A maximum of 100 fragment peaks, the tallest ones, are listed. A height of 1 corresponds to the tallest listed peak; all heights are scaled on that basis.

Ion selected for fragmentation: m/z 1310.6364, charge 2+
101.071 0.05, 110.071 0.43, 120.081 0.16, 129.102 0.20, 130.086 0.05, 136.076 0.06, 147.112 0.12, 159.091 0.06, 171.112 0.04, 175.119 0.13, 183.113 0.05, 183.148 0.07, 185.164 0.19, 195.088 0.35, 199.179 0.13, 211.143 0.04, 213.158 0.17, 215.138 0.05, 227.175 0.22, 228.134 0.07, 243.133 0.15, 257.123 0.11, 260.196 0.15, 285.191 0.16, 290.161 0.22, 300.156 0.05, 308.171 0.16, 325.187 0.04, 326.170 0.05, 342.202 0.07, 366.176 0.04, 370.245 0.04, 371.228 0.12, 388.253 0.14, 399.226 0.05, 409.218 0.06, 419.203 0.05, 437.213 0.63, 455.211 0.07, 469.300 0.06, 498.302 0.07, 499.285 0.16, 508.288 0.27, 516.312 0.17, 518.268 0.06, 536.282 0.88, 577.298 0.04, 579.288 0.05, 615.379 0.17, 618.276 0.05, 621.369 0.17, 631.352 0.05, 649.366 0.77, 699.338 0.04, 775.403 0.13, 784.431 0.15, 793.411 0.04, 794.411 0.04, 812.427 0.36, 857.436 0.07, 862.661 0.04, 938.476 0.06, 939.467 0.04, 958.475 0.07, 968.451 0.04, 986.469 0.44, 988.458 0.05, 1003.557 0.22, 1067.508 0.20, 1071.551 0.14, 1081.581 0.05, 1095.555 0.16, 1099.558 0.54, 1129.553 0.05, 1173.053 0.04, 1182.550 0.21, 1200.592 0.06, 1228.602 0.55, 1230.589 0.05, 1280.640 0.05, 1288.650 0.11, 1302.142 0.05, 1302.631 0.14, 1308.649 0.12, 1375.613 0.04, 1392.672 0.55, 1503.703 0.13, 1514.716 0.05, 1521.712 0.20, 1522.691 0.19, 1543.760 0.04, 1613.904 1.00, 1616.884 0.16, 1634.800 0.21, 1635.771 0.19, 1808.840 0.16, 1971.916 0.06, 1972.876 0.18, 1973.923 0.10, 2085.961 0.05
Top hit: (carb)-HGLEVIYMIEPIDEYC(cam)VQQLK
Reliability: confident, 99%
Next best: none found
Modifications: carbamylation on the N-terminus and carbamidomethylation on C16 | Calculated mass: 2619.2713 Da | Error: -5.0 ppm | Share of listed intensity explained: 36% | Organism: Homo sapiens | Neutral mass: 2619.258 Da
Fragment assignments: 1392.672: y11 | 1228.602: b10 | 1099.558: b9 | 986.469: b8 | 110.071: H immonium | 1182.550: y9 | 1634.800: y13 | 129.102: y1-H2O | 1067.508: y8 | 1521.712: y12 | 615.379: y5 | 516.312: y4 | 499.285: y4-NH3 | 260.196: y2 | 388.253: y3 | 1503.703: y12-H2O | 775.403: y6 | 371.228: y3-NH3 | 147.112: y1 | 958.475: a8 | 342.202: int. LEV | 498.302: y4-H2O | 455.211: int. EPID | 938.476: y7 | 136.076: Y immonium | 130.086: y1-NH3 | 579.288: b5 | 101.071: Q immonium | 618.276: int. PIDEY | 326.170: int. PID | 300.156: int. GLE | 1302.142: parent-NH3^2 | 370.245: y3-H2O | 968.451: b8-H2O

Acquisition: The sample originates from Homo sapiens. Precursors were fragmented using HCD.